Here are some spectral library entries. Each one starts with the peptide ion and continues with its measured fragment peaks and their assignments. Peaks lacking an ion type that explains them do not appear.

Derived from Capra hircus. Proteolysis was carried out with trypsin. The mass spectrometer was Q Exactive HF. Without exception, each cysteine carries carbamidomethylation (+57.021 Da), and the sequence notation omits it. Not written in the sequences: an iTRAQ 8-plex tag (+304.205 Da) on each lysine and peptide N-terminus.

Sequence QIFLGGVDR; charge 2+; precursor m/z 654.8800
* productMz = 112.087 relInt = 12 ann = immonium R-NH3
* productMz = 158.093 relInt = 14 ann = y1-NH3+
* productMz = 175.119 relInt = 100 ann = y1+
* productMz = 214.119 relInt = 5 ann = internal GGV
* productMz = 233.166 relInt = 9 ann = internal IF-CO
* productMz = 261.161 relInt = 9 ann = internal IF
* productMz = 273.119 relInt = 19 ann = y2-NH3+
* productMz = 290.146 relInt = 5 ann = y2+
* productMz = 329.146 relInt = 8 ann = internal GGVD
* productMz = 372.192 relInt = 8 ann = y3-NH3+
* productMz = 389.218 relInt = 10 ann = y3+
* productMz = 405.275 relInt = 11 ann = a1+
* productMz = 433.267 relInt = 71 ann = b1+
* productMz = 446.238 relInt = 7 ann = y4+
* productMz = 486.232 relInt = 10 ann = y5-NH3+
* productMz = 503.258 relInt = 27 ann = y5+
* productMz = 518.357 relInt = 9 ann = a2+
* productMz = 546.352 relInt = 22 ann = b2+
* productMz = 599.317 relInt = 7 ann = y6-NH3+
* productMz = 616.341 relInt = 24 ann = y6+
* productMz = 646.374 relInt = 5 ann = precursor-NH3++
* productMz = 693.420 relInt = 16 ann = b3+
* productMz = 746.394 relInt = 5 ann = y7-NH3+
* productMz = 763.410 relInt = 47 ann = y7+
* productMz = 806.495 relInt = 5 ann = b4+
* productMz = 876.493 relInt = 45 ann = y8+
* productMz = 920.544 relInt = 7 ann = b6+
Estimated confidence: 99%

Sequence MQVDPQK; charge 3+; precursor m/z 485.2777
* productMz = 101.071 relInt = 46 ann = immonium Q
* productMz = 104.053 relInt = 26 ann = immonium M
* productMz = 198.124 relInt = 8 ann = internal PQ-CO
* productMz = 215.102 relInt = 7 ann = internal VD
* productMz = 226.119 relInt = 18 ann = internal PQ
* productMz = 305.208 relInt = 33 ann = intact tag
* productMz = 330.204 relInt = 12 ann = y3-NH3++
* productMz = 338.716 relInt = 23 ann = y3++
* productMz = 408.254 relInt = 15 ann = a1+
* productMz = 436.249 relInt = 100 ann = b1+
* productMz = 451.314 relInt = 64 ann = y1+
* productMz = 536.314 relInt = 14 ann = a2+
* productMz = 562.346 relInt = 34 ann = y2-NH3+
* productMz = 564.307 relInt = 72 ann = b2+
* productMz = 579.372 relInt = 20 ann = y2+
* productMz = 635.381 relInt = 5 ann = a3+
* productMz = 663.378 relInt = 8 ann = b3+
* productMz = 676.425 relInt = 32 ann = y3+
* productMz = 778.402 relInt = 18 ann = b4+
Estimated confidence: 99%

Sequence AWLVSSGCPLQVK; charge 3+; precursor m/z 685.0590
* productMz = 101.071 relInt = 17 ann = immonium Q
* productMz = 133.043 relInt = 50 ann = immonium C(cam)
* productMz = 305.210 relInt = 39 ann = intact tag
* productMz = 376.246 relInt = 60 ann = b1+
* productMz = 451.314 relInt = 100 ann = y1+
* productMz = 534.331 relInt = 14 ann = a2+
* productMz = 550.380 relInt = 40 ann = y2+
* productMz = 562.325 relInt = 62 ann = b2+
* productMz = 647.415 relInt = 15 ann = a3+
* productMz = 661.414 relInt = 17 ann = y3-NH3+
* productMz = 675.411 relInt = 95 ann = b3+
* productMz = 678.438 relInt = 16 ann = y3+
* productMz = 774.477 relInt = 48 ann = b4+
* productMz = 791.521 relInt = 9 ann = y4+
* productMz = 861.508 relInt = 12 ann = b5+
* productMz = 888.573 relInt = 21 ann = y5+
* productMz = 948.531 relInt = 10 ann = b6+
* productMz = 1005.560 relInt = 9 ann = b7+
* productMz = 1165.585 relInt = 11 ann = b8+
Estimated confidence: 99%

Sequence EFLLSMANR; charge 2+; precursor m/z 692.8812
* productMz = 104.053 relInt = 23 ann = immonium M
* productMz = 112.087 relInt = 21 ann = immonium R-NH3
* productMz = 158.093 relInt = 22 ann = y1-NH3+
* productMz = 175.119 relInt = 92 ann = y1+
* productMz = 191.086 relInt = 8 ann = internal SM-CO
* productMz = 219.081 relInt = 9 ann = internal SM
* productMz = 261.160 relInt = 10 ann = internal FL
* productMz = 272.136 relInt = 33 ann = y2-NH3+
* productMz = 289.162 relInt = 8 ann = y2+
* productMz = 290.117 relInt = 12 ann = internal SMA
* productMz = 314.207 relInt = 9 ann = internal LLS
* productMz = 343.174 relInt = 21 ann = y3-NH3+
* productMz = 360.198 relInt = 18 ann = y3+
* productMz = 406.255 relInt = 20 ann = a1+
* productMz = 434.251 relInt = 95 ann = b1+
* productMz = 474.213 relInt = 16 ann = y4-NH3+
* productMz = 491.236 relInt = 10 ann = y4+
* productMz = 561.247 relInt = 10 ann = y5-NH3+
* productMz = 578.272 relInt = 47 ann = y5+
* productMz = 581.319 relInt = 62 ann = b2+
* productMz = 666.407 relInt = 12 ann = a3+
* productMz = 804.444 relInt = 45 ann = y7+
* productMz = 807.490 relInt = 19 ann = b4+
* productMz = 876.515 relInt = 23 ann = b5-H2O+
* productMz = 894.525 relInt = 24 ann = b5+
* productMz = 951.510 relInt = 100 ann = y8+
Estimated confidence: 99%